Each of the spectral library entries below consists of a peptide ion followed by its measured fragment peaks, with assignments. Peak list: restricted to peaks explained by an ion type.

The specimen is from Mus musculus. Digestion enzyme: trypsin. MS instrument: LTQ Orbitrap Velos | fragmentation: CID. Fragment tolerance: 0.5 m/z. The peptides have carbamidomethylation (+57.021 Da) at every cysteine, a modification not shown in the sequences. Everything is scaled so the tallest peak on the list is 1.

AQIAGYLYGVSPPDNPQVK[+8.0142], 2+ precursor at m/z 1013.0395
593.4,0.063 = y5
787.6,0.063 = y7-H2O
788.5,0.068 = y7-NH3
805.5,0.110 = y7
880.6,0.195 = b8
881.7,0.086 = b8 M+1
902.6,1.000 = y8
903.6,0.370 = y8 M+1
971.6,0.165 = y9-H2O
972.5,0.044 = y9-H2O M+1
989.7,0.063 = y9
1019.6,0.053 = b10-NH3
1036.7,0.157 = b10
1037.6,0.097 = b10 M+1
1070.7,0.071 = y10-H2O
1088.8,0.160 = y10
1105.7,0.140 = b11-H2O
1123.6,0.310 = b11
1145.7,0.297 = y11
1146.6,0.193 = y11 M+1
1308.7,0.055 = y12
1616.0,0.041 = a16
1641.9,0.043 = y15
Confidence in the match: high

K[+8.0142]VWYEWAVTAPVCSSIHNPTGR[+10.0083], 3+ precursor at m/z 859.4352
422.3,0.134 = b3
440.3,0.441 = y4
554.4,0.427 = y5
555.4,0.080 = y5 M+1
570.0,0.100 = y10 2+
585.4,0.126 = b4
668.0,1.000 = y12 2+
686.5,0.091 = a5
691.5,0.729 = y6
692.5,0.189 = y6 M+1
703.6,0.284 = y13 2+
714.5,0.150 = b5
754.1,0.454 = y14 2+
803.7,0.461 = y15 2+
882.6,0.076 = b6-H2O
891.7,0.240 = y8
892.6,0.097 = y8 M+1
900.5,0.120 = b6
932.3,0.545 = y17 2+
971.7,0.299 = b7
972.7,0.148 = b7 M+1
978.6,0.329 = y9
979.7,0.211 = y9 M+1
1052.7,0.079 = b8-H2O
1070.6,0.273 = b8
1071.7,0.142 = b8 M+1
1078.3,0.368 = y19 2+
1138.7,0.381 = y10
1139.7,0.170 = y10 M+1
1153.7,0.076 = b9-H2O
1171.4,0.803 = y20 2+
1220.9,0.216 = y21 2+
1224.7,0.114 = b10-H2O
1237.7,0.103 = y11
1242.7,0.346 = b10
1243.7,0.197 = b10 M+1
1334.7,0.721 = y12
1335.8,0.470 = y12 M+1
1405.8,0.120 = y13
1506.8,0.206 = y14
1507.8,0.088 = y14 M+1
Confidence in the match: high

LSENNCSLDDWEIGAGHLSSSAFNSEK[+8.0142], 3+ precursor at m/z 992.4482
485.4,0.068 = y4
541.3,0.066 = b5-NH3
558.3,0.077 = b5
700.6,0.446 = y14 2+
756.9,0.147 = y15 2+
821.7,0.192 = y16 2+
877.5,0.150 = y8
914.7,0.356 = y17 2+
955.2,0.168 = y26 3+
964.6,0.346 = y9
965.6,0.211 = y9 M+1
1029.8,0.484 = y19 2+
1077.6,0.217 = y10
1078.5,0.134 = y10 M+1
1086.4,0.413 = y20 2+
1129.9,1.000 = y21 2+
1130.6,0.369 = b10-H2O
1148.5,0.098 = b10
1149.5,0.082 = b10 M+1
1209.8,0.554 = y22 2+
1214.6,0.107 = y11
1266.9,0.321 = y23 2+
1271.8,0.136 = y12
1272.9,0.095 = y12 M+1
1323.9,0.295 = y24 2+
1342.7,0.057 = y13
1399.8,0.248 = y14
1400.8,0.175 = y14 M+1
1431.8,0.062 = y26 2+
1512.9,0.071 = y15
Confidence in the match: high

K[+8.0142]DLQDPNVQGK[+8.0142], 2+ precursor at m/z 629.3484
212.2,0.076 = y2
234.3,0.047 = b2-H2O
252.2,0.079 = b2
323.3,0.069 = y3-NH3
340.4,0.054 = y3
365.4,0.031 = b3
439.4,0.071 = y4
493.4,0.062 = b4
536.4,0.033 = y5-NH3
590.4,0.180 = b5-H2O
591.4,0.203 = b5-NH3
592.3,0.057 = b5-NH3 M+1
633.5,0.034 = y6-NH3
650.5,1.000 = y6
651.5,0.314 = y6 M+1
765.6,0.277 = y7
766.6,0.081 = y7 M+1
819.6,0.039 = b7
875.6,0.040 = y8-H2O
876.5,0.055 = y8-NH3
918.6,0.110 = b8
919.7,0.037 = b8 M+1
1006.6,0.132 = y9
1007.6,0.076 = y9 M+1
1046.7,0.154 = b9
1047.8,0.049 = b9 M+1
1121.6,0.238 = y10
1122.6,0.141 = y10 M+1
Confidence in the match: high